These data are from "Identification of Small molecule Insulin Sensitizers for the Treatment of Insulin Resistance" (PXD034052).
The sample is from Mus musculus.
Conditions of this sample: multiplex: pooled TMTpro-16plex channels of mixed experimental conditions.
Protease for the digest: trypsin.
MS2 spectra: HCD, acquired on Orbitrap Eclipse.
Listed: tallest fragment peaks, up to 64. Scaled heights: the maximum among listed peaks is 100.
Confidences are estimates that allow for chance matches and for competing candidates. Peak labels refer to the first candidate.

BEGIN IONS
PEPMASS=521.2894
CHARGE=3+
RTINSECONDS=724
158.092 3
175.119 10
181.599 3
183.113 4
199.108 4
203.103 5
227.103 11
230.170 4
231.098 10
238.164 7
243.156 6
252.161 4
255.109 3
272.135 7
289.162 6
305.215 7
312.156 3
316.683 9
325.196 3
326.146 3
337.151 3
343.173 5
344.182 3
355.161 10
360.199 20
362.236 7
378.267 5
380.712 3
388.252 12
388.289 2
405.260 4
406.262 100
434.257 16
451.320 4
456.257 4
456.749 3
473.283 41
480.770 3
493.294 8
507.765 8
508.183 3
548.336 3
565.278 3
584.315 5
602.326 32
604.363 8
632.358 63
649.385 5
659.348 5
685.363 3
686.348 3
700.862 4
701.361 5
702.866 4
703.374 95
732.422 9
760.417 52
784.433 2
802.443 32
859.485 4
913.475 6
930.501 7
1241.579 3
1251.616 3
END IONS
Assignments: y1-NH3 at 158.092 | y1 at 175.119 | internal PE-CO at 199.108 | internal TE-CO at 203.103 | internal PE at 227.103 | internal TE at 231.098 | y2-NH3 at 272.135 | y2 at 289.162 | tag ion at 305.215 | internal PEQ-H2O at 337.151 | y3-NH3 at 343.173 | internal TEI at 344.182 | internal PEQ at 355.161 | y3 at 360.199 | a1 at 378.267 | b1 at 406.262 | y4-NH3 at 456.257 | y8-H2O++ at 456.749 | y4 at 473.283 | y5-H2O at 584.315 | y5 at 602.326 | a3 at 604.363 | b3 at 632.358 | y6-H2O at 685.363 | y6-NH3 at 686.348 | y6 at 703.374 | a4 at 732.422 | b4 at 760.417 | y7-H2O at 784.433 | y7 at 802.443 | b5 at 859.485 | y8-NH3 at 913.475 | y8 at 930.501
Interpretation: [TMTpro]-TPEQVTEIANR (0.99)
Molecular formula: C60[13C]7H113N17[15N]2O23
Precursor mass error: +2.0 ppm
Intensity explained: 79%
Backbone bonds with an ion: 9 of 10
Protein's organism: Mus musculus
Observed mass: 1560.846 Da
Stretches of unproven order: P2-E3